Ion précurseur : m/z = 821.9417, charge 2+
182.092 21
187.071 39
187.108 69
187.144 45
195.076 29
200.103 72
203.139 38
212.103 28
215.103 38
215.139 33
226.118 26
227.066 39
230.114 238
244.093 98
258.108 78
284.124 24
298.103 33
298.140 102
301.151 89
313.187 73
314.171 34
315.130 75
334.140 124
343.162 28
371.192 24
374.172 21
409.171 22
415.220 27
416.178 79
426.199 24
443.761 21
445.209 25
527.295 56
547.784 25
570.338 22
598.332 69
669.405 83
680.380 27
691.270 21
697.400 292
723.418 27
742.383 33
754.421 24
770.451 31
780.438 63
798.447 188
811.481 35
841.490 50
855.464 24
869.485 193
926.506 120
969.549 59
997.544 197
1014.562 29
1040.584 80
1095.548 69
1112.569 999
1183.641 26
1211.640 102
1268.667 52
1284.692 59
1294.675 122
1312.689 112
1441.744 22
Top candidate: ADAIRAVTAQDVTQAL (near certain, 99%)
PTMs: none | Formula: C69H119N21O25 | Calculated monoisotopic mass: 1641.8686 Da | Precursor error: +0.2 ppm | Bonds covered: 13 of 15 | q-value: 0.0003 | Source protein: Peptidase_M16 domain-containing protein (ucr-2.1, G5EDD1) | Position in protein: 385-400 | Protein's organism: Caenorhabditis elegans | Order taken from the database: A1-D2, A15-L16
Ions assigned:
203.14  y2 +AL
187.07  b2 +AD
258.11  b3 +A
371.19  b4 +I
527.30  b5 +R
598.33  b6 +A
697.40  b7 +V
798.45  b8 +T
869.49  b9 +A
997.54  b10 +Q
1112.57  b11 +D
1211.64  b12 +V
1312.69  b13 +T
313.19  y3-H2O
314.17  y3-NH3
415.22  y4-NH3
680.38  b7-NH3
780.44  b8-H2O
1095.55  b11-NH3
547.78  b11-H2O++
1294.68  b13-H2O
230.11  a3
570.34  a6
669.41  a7
770.45  a8
841.49  a9
969.55  a10
1183.64  a12
1284.69  a13
187.11  internal-DV-CO
200.10  internal-AQ
215.10  internal-DV
244.09  internal-QD
301.15  internal-TAQ
315.13  internal-AQD
343.16  internal-QDV
416.18  internal-TAQD

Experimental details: Sample source (organism): Caenorhabditis elegans. Conditions of this sample: strain: syp-4::ha(ie29); gfp::cosa-1(meIs8); genotype: HA-tagged SYP-4, GFP-tagged COSA-1; material: meiotic nuclei from germline; time: young adult (48 hours after L1); medium: peptone-enriched nematode growth medium with E. coli OP50; treatment: bait: anti-HA antibody (SYP-4::HA); extract: anti-HA immunoprecipitation, in-gel digestion. The proteins were cleaved with chymotrypsin.